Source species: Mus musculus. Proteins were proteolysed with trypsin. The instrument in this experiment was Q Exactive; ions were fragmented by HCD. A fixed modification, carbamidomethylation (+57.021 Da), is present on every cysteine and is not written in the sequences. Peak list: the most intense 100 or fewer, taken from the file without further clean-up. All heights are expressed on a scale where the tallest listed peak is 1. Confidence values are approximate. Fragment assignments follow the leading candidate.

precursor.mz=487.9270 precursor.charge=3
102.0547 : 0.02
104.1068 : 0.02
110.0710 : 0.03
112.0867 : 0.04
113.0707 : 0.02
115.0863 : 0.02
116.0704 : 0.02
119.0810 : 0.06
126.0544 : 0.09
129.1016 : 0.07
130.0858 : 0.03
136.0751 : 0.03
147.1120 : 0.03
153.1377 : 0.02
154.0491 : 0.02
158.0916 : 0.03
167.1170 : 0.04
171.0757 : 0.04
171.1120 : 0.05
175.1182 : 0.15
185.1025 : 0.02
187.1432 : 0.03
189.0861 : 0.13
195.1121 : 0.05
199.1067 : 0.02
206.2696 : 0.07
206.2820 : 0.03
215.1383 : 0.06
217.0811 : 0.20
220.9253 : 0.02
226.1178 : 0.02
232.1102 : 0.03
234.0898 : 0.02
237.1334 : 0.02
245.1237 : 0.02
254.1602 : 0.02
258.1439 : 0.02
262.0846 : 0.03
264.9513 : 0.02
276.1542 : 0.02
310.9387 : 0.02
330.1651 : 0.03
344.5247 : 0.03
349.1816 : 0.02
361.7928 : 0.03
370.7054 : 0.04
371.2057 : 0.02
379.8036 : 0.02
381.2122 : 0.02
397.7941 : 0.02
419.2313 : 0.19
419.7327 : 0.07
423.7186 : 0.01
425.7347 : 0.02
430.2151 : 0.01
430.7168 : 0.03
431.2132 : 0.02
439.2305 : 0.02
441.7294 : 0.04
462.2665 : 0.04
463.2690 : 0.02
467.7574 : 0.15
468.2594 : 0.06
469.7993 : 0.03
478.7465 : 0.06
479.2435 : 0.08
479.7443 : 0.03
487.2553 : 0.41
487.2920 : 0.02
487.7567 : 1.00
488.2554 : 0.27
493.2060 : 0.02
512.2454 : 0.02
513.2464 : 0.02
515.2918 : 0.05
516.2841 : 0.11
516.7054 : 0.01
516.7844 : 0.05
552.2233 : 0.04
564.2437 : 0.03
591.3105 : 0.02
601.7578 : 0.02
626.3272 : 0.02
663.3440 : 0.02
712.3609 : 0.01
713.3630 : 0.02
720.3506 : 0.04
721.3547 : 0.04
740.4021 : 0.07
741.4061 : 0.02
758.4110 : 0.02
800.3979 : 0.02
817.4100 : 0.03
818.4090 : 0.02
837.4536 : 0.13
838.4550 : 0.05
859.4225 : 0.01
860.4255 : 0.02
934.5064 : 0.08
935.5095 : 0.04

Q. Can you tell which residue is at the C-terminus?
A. The residue is arginine (R).

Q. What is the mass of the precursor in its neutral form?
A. 1460.759 Da [(m/z − 1.00728) × 3].

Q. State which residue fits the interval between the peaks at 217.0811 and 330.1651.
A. The gap is 113.0840, which matches leucine or isoleucine (L/I), residue mass 113.0841.

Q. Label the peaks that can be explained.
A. 175.12: y1 +R; 515.29: y4 +PKD; 740.40: y6 +PQ; 370.71: y6++; 837.45: y7 +P; 419.23: y7++; 934.51: y8 +P; 467.76: y8++; 516.28: y9++ +P; 217.08: b2 +SE; 330.17: b3 +I; 431.21: b4 +T; 158.09: y1-NH3; 626.33: y5-NH3; 189.09: a2; 663.34: int. PPQPKD; 102.05: immonium E; 112.09: immonium R-NH3; 371.21: y6++ 13C; 419.73: y7++ 13C; 468.26: y8++ 13C; 516.78: y9++ 13C; 741.41: y6 13C; 838.46: y7 13C; 935.51: y8 13C

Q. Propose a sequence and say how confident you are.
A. SEITPPPPQPKDR
Confidence: very strong, 99%

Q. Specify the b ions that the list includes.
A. b2, b3 and b4.

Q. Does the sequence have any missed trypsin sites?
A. Yes; the enzyme missed 1, after K11.

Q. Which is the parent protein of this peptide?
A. Lipoamide acyltransferase component of branched-chain alpha-keto acid dehydrogenase complex, mitochondrial (Dbt, P53395), residues 223 to 235.